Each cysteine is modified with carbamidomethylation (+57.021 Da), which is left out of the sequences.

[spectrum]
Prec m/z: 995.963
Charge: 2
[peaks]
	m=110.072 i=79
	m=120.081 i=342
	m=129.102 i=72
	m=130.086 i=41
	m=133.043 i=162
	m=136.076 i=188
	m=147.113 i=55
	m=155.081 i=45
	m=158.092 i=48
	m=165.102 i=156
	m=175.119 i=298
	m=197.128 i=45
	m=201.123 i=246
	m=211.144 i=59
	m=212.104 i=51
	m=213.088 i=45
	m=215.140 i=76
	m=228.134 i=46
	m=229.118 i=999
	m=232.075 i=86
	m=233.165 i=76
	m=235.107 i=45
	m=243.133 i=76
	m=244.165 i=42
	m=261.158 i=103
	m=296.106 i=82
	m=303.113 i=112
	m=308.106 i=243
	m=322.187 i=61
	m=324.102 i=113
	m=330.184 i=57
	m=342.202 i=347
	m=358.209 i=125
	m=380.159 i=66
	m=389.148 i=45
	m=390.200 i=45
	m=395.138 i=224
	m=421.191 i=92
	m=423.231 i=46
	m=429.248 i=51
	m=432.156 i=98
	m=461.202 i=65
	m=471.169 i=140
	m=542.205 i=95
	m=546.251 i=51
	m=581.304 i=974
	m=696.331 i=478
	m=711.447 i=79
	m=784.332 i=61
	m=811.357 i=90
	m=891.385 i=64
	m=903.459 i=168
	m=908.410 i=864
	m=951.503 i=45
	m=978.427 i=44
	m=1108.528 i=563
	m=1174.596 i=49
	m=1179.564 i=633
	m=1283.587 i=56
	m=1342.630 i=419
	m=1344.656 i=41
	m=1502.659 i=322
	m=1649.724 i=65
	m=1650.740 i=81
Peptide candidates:
  VEIFCYALSPDDGTTFR: 99%
Modified residues: only the fixed ones; Elemental formula: C89H131N21O29S; Calculated mass: 1989.9142 Da; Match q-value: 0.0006; Precursor neutral mass: 1989.911 Da; Order taken from the database: V1-E2, L8-S9, G13-T14
Explained peaks:
mz,ion
120.081,immonium F
133.043,immonium C(cam)
136.076,immonium Y
158.092,y1-NH3
175.119,y1
201.123,a2
213.088,PD internal
215.140,EI-CO internal
229.118,b2
233.165,IF-CO internal
235.107,YA internal
243.133,EI internal
261.158,IF internal
296.106,CY-CO internal
308.106,FC internal
322.187,y2
324.102,CY internal
342.202,b3
390.200,EIF internal
395.138,CYA internal
421.191,IFC internal
423.231,y3
471.169,FCY internal
542.205,FCYA internal
546.251,y10-NH3^2
581.304,y5
696.331,y6
811.357,y7
891.385,y8-NH3
908.410,y8
1108.528,y10
1179.564,y11
1342.630,y12
1502.659,y13
1649.724,y14
1650.740,y14 isotope

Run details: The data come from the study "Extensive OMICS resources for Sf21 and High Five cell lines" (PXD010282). The study's record names Spodoptera frugiperda and Trichoplusia ni. Proteogenomic resource study building genome assemblies and gene predictions for the insect cell lines Sf21 (Spodoptera frugiperda) and High Five (Trichoplusia ni). Deep proteomes of each cell line were acquired to validate predicted genes; there is no experimental treatment. Sample details: strain: Sf21; material: cells; extract: tryptic peptides, high pH reversed-phase prefractionated; method: MaxQuant Andromeda peak list, HCD FTMS. Digested with trypsin. The peak lists were processed by MaxQuant, which moves fragments of known charge to their 1+ m/z.